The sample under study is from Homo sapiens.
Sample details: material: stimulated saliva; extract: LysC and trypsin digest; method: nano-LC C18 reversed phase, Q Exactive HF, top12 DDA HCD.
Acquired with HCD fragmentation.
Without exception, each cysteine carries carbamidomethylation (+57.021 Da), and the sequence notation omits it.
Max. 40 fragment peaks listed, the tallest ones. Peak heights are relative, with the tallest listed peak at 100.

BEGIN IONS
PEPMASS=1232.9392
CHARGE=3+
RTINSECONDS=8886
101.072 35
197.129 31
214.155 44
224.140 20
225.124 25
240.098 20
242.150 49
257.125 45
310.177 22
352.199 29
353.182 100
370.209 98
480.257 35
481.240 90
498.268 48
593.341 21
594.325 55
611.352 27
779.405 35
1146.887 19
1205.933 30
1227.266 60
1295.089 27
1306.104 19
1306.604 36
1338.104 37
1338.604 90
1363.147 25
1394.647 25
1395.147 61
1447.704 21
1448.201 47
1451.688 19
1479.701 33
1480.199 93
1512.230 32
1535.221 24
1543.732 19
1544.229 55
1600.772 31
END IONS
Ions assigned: 353.18 (b3-NH3), 370.21 (b3), 1480.20 (y25++ 13C), 481.24 (b4-NH3), 1338.60 (y22++ 13C), 1395.15 (y23++ 13C), 1227.27 (prec-NH3+++), 594.33 (b5-NH3), 1544.23 (y26++ 13C), 242.15 (b2), 498.27 (b4), 1448.20 (y25-CH4SO++ 13C), 257.13 (int(QQ)), 214.16 (a2), 1338.10 (y22++), 1306.60 (y22-CH4SO++ 13C), 779.41 (b7-NH3), 480.26 (b4-H2O), 101.07 (a1), 1479.70 (y25++), 352.20 (b3-H2O), 611.35 (b5), 225.12 (b2-NH3), 1394.65 (y23++), 1535.22 (y26-NH3++), 310.18 (y2), 1447.70 (y25-CH4SO++), 593.34 (b5-H2O), 224.14 (b2-H2O), 1306.10 (y22-CH4SO++), 1543.73 (y26++)
What it could be:
1) QLQQIQGLISSIEAQLSELRSEM(+15.99)ECQNQEYK | 90%
PTMs: oxidation on M23
Chemical formula: C154H254N44O57S2
Calculated mass: 3695.7771 Da
Precursor error: +5.1 ppm
Explained intensity: 86%
Protein match: Keratin, type I cytoskeletal 13 (KRT13, P13646)
Location: 359-389
Neutral mass: 3695.796 Da